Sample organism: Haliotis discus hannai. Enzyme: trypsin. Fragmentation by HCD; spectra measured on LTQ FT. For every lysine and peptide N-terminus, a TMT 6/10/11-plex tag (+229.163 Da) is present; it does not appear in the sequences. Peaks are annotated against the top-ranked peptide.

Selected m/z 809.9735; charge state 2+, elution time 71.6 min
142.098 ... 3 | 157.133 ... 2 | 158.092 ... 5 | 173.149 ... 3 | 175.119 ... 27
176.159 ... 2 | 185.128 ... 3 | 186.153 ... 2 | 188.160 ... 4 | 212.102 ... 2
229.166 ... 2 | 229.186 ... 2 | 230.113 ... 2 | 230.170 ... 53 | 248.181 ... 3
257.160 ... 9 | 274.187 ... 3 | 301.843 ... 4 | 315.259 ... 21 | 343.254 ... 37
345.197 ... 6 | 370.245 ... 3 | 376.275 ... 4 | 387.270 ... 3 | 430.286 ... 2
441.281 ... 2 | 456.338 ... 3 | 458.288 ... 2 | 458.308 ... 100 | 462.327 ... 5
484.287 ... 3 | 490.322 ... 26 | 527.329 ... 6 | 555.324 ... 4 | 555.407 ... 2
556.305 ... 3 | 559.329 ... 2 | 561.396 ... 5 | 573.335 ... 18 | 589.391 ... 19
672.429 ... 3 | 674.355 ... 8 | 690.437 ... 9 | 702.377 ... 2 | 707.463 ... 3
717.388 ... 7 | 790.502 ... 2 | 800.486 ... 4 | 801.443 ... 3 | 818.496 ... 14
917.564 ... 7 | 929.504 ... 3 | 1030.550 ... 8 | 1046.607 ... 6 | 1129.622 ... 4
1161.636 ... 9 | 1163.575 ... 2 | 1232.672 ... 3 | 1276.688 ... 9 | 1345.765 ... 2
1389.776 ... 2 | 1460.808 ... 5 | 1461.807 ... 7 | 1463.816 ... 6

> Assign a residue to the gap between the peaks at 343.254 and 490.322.
For a gap of 147.068, the match is phenylalanine (F), with residue mass 147.068.

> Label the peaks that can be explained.
458.308 y4 | 230.170 whole tag | 343.254 b1 | 175.119 y1 | 490.322 b2 | 315.259 a1 | 589.391 b3 | 573.335 y5 | 818.496 b5 | 1161.636 b8 | 1276.688 y11 | 690.437 b4 | 257.160 y2-NH3 | 1030.550 y9 | 917.564 b6 | 1046.607 b7 | 462.327 a2 | 561.396 a3 | 158.092 y1-NH3 | 1129.622 y10 | 555.324 y5-H2O | 800.486 b5-H2O | 185.128 int(AL) | 370.245 y3-NH3 | 801.443 y7 | 672.429 b4-H2O | 556.305 y5-NH3 | 274.187 y2 | 1232.672 b9 | 387.270 y3 | 929.504 y8 | 790.502 a5 | 702.377 y6 | 230.113 int(TQ) | 441.281 y4-NH3 | 212.102 int(TQ-H2O) | 1345.765 b10 | 157.133 int(AL-CO)

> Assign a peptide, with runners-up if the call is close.
LFVTQVEDALVR (high)

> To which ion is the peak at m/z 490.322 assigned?
The peak at m/z 490.322 is assigned to b2, which represents the first 2 residues (LF), charge 1+.

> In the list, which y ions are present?
y1, y2, y3, y4, y5, y6, y7, y8, y9, y10 and y11.

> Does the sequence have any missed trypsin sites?
No missed cleavages.